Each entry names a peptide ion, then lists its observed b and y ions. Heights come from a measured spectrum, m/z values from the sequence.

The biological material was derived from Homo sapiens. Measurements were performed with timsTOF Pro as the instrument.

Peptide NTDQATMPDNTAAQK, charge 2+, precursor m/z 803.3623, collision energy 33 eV
[417.246] 52 (y(4))
[459.183] 68 (b(4))
[518.293] 41 (y(5))
[530.221] 63 (b(5))
[631.268] 65 (b(6))
[632.336] 29 (y(6))
[762.309] 74 (b(7))
[844.416] 100 (y(8))
[975.456] 51 (y(9))
[1076.504] 25 (y(10))
[1147.541] 36 (y(11))
[1275.600] 27 (y(12))
[1390.627] 33 (y(13))

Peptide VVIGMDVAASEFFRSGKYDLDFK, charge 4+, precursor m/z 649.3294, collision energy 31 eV
[294.181] 45 (y(2))
[615.317] 27 (b(6))
[826.409] 36 (y(13)++)
[869.925] 62 (y(14)++)
[905.444] 54 (y(15)++)
[940.963] 73 (y(16)++)
[990.497] 100 (y(17)++)
[1048.010] 32 (y(18)++)
[1142.041] 65 (y(20)++)

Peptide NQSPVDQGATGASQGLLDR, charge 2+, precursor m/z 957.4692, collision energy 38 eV
[243.109] 100 (b(2))
[330.141] 63 (b(3))
[403.230] 40 (y(3))
[859.463] 92 (y(8))
[916.485] 7 (y(9))
[1017.532] 27 (y(10))
[1145.591] 35 (y(12))
[1584.798] 51 (y(16))

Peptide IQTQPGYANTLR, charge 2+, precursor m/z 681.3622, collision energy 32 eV
[242.150] 8 (b(2))
[288.203] 16 (y(2))
[343.198] 40 (b(3))
[389.251] 11 (y(3))
[471.256] 37 (b(4))
[503.294] 14 (y(4))
[568.309] 17 (b(5))
[574.331] 15 (y(5))
[625.330] 12 (b(6))
[737.394] 16 (y(6))
[788.394] 9 (b(7))
[794.416] 32 (y(7))
[891.468] 100 (y(8))
[1019.527] 39 (y(9))
[1120.575] 49 (y(10))
[1248.633] 1 (y(11))

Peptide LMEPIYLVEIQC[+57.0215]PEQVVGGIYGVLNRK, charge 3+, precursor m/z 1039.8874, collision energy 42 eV
[245.132] 49 (b(2))
[374.174] 100 (b(3))
[417.257] 50 (y(3))
[584.311] 17 (b(5))
[686.431] 36 (y(6))
[747.375] 72 (b(6))
[860.459] 42 (b(7))
[959.004] 69 (y(17)++)
[1015.546] 5 (y(18)++)
[1080.068] 52 (y(19)++)
[1186.144] 63 (y(21)++)
[1201.654] 13 (b(10))
[1267.675] 28 (y(22)++)
[1324.217] 17 (y(23)++)

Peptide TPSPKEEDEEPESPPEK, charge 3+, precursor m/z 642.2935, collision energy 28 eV
[199.108] 35 (b(2))
[286.140] 60 (b(3))
[373.208] 49 (y(3))
[383.193] 100 (b(4))
[392.198] 39 (y(7)++)
[442.703] 38 (b(8)++)
[470.261] 27 (y(4))
[507.225] 38 (b(9)++)
[557.293] 36 (y(5))
[571.746] 53 (b(10)++)
[620.272] 60 (b(11)++)
[640.330] 14 (b(6))
[643.275] 40 (y(11)++)
[686.336] 25 (y(6))
[728.310] 21 (b(13)++)
[769.373] 22 (b(7))
[771.844] 49 (y(13)++)
[783.388] 65 (y(7))
[820.370] 36 (y(14)++)
[884.400] 14 (b(8))
[889.884] 35 (b(16)++)
[912.413] 33 (y(16)++)
[912.431] 30 (y(8))
[1013.442] 28 (b(9))
[1041.474] 24 (y(9))
[1142.485] 19 (b(10))

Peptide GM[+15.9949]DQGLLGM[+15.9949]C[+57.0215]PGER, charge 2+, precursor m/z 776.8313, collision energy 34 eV
[458.236] 38 (y(4))
[618.255] 100 (b(6))
[618.266] 44 (y(5))
[731.339] 96 (b(7))
[822.323] 91 (y(7))
[935.396] 69 (b(9))
[935.407] 92 (y(8))
[1048.491] 65 (y(9))
[1105.513] 82 (y(10))

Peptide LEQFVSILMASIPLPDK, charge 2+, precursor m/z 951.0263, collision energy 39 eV
[243.134] 29 (b(2))
[359.193] 39 (y(3))
[371.193] 60 (b(3))
[472.277] 32 (y(4))
[518.261] 42 (b(4))
[569.329] 100 (y(5))
[617.329] 62 (b(5))
[682.413] 58 (y(6))
[704.361] 39 (b(6))
[769.445] 30 (y(7))
[817.445] 6 (b(7))
[840.483] 43 (y(8))
[930.529] 33 (b(8))
[971.523] 22 (y(9))
[1061.570] 57 (b(9))
[1084.607] 23 (y(10))
[1132.607] 16 (b(10))
[1197.691] 23 (y(11))
[1284.723] 18 (y(12))